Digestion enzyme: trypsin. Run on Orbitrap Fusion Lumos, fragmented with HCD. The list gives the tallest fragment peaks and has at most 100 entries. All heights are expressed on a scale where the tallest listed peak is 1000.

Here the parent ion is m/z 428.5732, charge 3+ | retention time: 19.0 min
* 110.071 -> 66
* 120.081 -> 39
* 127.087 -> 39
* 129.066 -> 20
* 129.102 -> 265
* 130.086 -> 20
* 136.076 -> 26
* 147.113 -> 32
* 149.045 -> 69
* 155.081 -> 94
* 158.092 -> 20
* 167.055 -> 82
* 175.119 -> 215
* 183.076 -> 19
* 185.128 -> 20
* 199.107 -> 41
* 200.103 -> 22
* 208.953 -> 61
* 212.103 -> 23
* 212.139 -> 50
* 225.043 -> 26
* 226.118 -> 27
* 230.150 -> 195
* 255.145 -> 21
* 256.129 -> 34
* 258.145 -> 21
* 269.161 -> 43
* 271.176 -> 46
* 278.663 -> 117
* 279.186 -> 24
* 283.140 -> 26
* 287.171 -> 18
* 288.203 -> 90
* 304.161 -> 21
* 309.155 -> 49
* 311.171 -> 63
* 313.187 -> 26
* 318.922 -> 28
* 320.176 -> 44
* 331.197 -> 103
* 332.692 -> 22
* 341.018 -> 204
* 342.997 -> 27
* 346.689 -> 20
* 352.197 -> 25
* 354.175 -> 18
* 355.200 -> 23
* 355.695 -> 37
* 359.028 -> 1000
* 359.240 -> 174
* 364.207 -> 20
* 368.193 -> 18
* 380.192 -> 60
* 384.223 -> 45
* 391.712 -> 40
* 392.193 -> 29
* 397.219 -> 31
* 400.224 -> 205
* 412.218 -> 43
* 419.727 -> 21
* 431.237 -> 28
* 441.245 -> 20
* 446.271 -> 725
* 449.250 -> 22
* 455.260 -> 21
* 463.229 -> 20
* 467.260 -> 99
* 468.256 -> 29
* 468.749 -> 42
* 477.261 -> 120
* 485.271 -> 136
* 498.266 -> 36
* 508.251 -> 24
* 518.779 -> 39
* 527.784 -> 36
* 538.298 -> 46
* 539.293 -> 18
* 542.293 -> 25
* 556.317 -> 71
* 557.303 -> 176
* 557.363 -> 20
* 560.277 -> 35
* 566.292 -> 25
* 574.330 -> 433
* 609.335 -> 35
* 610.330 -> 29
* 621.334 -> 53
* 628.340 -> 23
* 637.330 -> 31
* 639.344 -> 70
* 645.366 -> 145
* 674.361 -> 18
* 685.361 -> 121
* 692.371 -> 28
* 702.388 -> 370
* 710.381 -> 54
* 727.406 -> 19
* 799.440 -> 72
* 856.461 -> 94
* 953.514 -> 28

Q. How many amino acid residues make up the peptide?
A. Its length is 13 residues.

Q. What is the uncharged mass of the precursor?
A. The value is 1282.698 Da, the product of (m/z − 1.00728) and 3.

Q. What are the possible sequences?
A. TKTPGPGAQSALR
P(correct): 98%

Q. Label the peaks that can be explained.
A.
mz,ion
175.119,y1
288.203,y2
359.240,y3
446.271,y4
574.330,y5
645.366,y6
702.388,y7
799.440,y8
400.224,y8++
856.461,y9
953.514,y10
477.261,y10++
527.784,y11++
230.150,b2
331.197,b3
485.271,b5
639.344,b7
320.176,b7++
710.381,b8
355.695,b8++
419.727,b9++
158.092,y1-NH3
271.176,y2-NH3
556.317,y5-H2O
557.303,y5-NH3
278.663,y5-H2O++
628.340,y6-NH3
685.361,y7-NH3
391.712,y8-NH3++
468.256,y10-H2O++
468.749,y10-NH3++
518.779,y11-H2O++
212.139,b2-H2O
313.187,b3-H2O
467.260,b5-H2O
621.334,b7-H2O
311.171,b7-H2O++
692.371,b8-H2O
346.689,b8-H2O++
127.087,internal PG-CO
129.066,internal GA
155.081,internal PG
185.128,internal AL
199.107,internal TP
200.103,internal AQ
212.103,internal GPG
226.118,internal PGA
256.129,internal TPG
283.140,internal GPGA
309.155,internal PGPG
354.175,internal PGAQ
380.192,internal PGPGA
384.223,internal KTPG
508.251,internal PGPGAQ

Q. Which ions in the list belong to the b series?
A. b2, b3, b5, b7, b8 and b9.

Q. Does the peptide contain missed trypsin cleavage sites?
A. The sequence shows 1: after K2.

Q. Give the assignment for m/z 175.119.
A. Peak at m/z 175.119, assigned y1: the last residue (R), charge 1+.

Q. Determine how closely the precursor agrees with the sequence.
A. The computed m/z is 428.5737; the error is therefore -1.2 ppm.